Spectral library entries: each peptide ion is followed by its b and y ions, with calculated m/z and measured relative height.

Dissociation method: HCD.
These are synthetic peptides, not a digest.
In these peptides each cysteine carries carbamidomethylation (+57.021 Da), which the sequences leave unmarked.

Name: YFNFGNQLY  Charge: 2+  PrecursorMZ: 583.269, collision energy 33
182.081	100	y1
295.165	23	y2
311.139	21	b2
425.182	33	b3
572.250	9	b4
629.272	8	b5
743.315	10	b6
871.373	17	b7

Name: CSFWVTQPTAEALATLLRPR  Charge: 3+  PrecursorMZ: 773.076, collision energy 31
175.119	4	y1
248.070	16	b2
272.172	4	y2
395.138	32	b3
505.827	2	y9^2+
581.218	10	b4
605.867	1	y11^2+
656.391	2	y12^2+
680.286	5	b5
704.917	56	y13^2+
768.946	16	y14^2+
819.470	100	y15^2+
826.526	2	y7
869.005	74	y16^2+
962.044	50	y17^2+
1035.578	19	y18^2+
1079.094	5	y19^2+
1408.827	3	y13

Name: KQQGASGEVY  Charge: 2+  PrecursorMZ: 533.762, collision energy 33
182.081	73	y1
257.161	3	b2
281.150	19	y2
329.169	1	b7^2+
385.219	7	b3
393.691	2	b8^2+
442.241	1	b4
513.278	9	b5
600.310	9	b6
657.331	14	b7
786.374	100	b8
885.442	37	b9

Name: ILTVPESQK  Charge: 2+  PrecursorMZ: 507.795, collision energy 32
227.175	24	b2
275.171	3	y2
294.653	7	y5^2+
328.223	10	b3
344.187	1	y6^2+
362.203	15	y3
491.246	3	y4
588.299	100	y5
687.367	12	y6
788.415	39	y7
901.499	9	y8

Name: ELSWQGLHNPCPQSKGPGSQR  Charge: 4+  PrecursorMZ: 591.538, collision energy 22
243.134	11	b2
301.156	1	y6^2+
330.166	2	b3
347.853	2	y10^3+
433.547	11	y12^3+
517.248	11	y14^3+
521.275	42	y10^2+
544.284	2	y5
554.943	10	y15^3+
573.950	100	y16^3+
581.786	4	b10^2+
601.305	5	y6
616.636	59	y17^3+
649.817	9	y12^2+
678.662	21	y18^3+
706.839	4	y13^2+
707.673	71	y19^3+
745.368	2	y20^3+
775.368	3	y14^2+
860.421	3	y16^2+

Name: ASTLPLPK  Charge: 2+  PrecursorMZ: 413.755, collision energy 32
147.113	21	y1
159.076	21	b2
227.655	6	y4^2+
244.166	100	y2
260.124	2	b3
284.197	5	y5^2+
357.250	12	y3
454.302	88	y4
567.386	21	y5
668.434	28	y6
755.466	13	y7

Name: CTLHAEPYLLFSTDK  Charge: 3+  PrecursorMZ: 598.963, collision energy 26
147.113	6	y1
256.618	2	b4^2+
262.086	1	b2
262.140	5	y2
292.136	3	b5^2+
299.148	4	y5^2+
355.690	11	y6^2+
356.658	15	b6^2+
363.187	8	y3
405.184	54	b7^2+
412.232	5	y7^2+
450.219	37	y4
486.716	18	b8^2+
512.229	5	b4
542.290	27	y9^2+
543.258	19	b9^2+
583.266	8	b5
597.288	100	y5
710.372	96	y6
712.308	43	b6
767.401	3	y13^2+
809.361	10	b7
823.456	45	y7
972.424	65	b8
986.519	8	y8
1083.572	9	y9
1085.508	32	b9
1198.593	5	b10

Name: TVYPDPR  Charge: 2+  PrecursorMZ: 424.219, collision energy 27
175.119	3	y1
201.123	24	b2
242.629	6	y4^2+
272.172	100	y2
324.161	6	y5^2+
364.187	2	b3
387.199	1	y3
484.251	11	y4
576.266	1	b5
647.315	23	y5
746.383	1	y6

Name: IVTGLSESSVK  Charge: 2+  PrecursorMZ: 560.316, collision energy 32
147.113	9	y1
213.160	34	b2
246.181	3	y2
314.207	2	b3
333.213	5	y3
371.229	3	b4
375.206	1	y7^2+
420.245	11	y4
454.240	3	y9^2+
549.288	6	y5
636.320	28	y6
749.404	8	y7
806.425	26	y8
907.473	100	y9
1006.542	10	y10

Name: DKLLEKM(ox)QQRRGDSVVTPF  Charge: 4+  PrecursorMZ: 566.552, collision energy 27
166.086	2	y1
244.129	3	b2
263.139	74	y2
357.213	2	b3
364.187	4	y3
470.297	1	b4
538.951	1	b13^3+
565.797	1	b9^2+
567.962	1	b14^3+
599.340	1	b5
600.984	9	b15^3+
634.007	37	b16^3+
667.690	100	b17^3+
674.026	1	y17^3+
700.041	1	b18^3+
807.923	1	b13^2+
851.439	1	b14^2+
900.973	5	b15^2+
950.507	10	b16^2+

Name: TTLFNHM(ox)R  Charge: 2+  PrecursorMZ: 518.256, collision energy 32
203.103	72	b2
287.132	8	y4^2+
316.187	14	b3
322.154	18	y2
360.666	32	y5^2+
417.208	79	y6^2+
459.213	29	y3
463.255	3	b4
467.732	39	y7^2+
573.256	64	y4
577.298	2	b5
714.357	5	b6
720.325	100	y5
833.409	62	y6
934.456	4	y7

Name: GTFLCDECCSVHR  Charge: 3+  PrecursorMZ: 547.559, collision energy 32
156.593	1	y2^2+
159.076	13	b2
175.119	28	y1
249.643	1	y4^2+
306.145	7	b3
312.178	35	y2
329.658	2	y5^2+
409.673	8	y6^2+
411.246	12	y3
419.229	2	b4
474.195	7	y7^2+
498.278	23	y4
531.708	19	y8^2+
611.724	100	y9^2+
658.309	26	y5
668.266	35	y10^2+
741.800	14	y11^2+
818.340	26	y6
947.382	17	y7
1062.409	25	y8
1222.440	12	y9

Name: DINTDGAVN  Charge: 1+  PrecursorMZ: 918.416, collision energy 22
133.061	1	y1
229.118	1	b2
232.129	2	y2
303.166	1	y3
343.161	9	b3
360.188	5	y4
444.209	13	b4
475.215	7	y5
559.236	16	b5
576.262	11	y6
616.257	9	b6
687.294	90	b7
690.305	16	y7
786.363	100	b8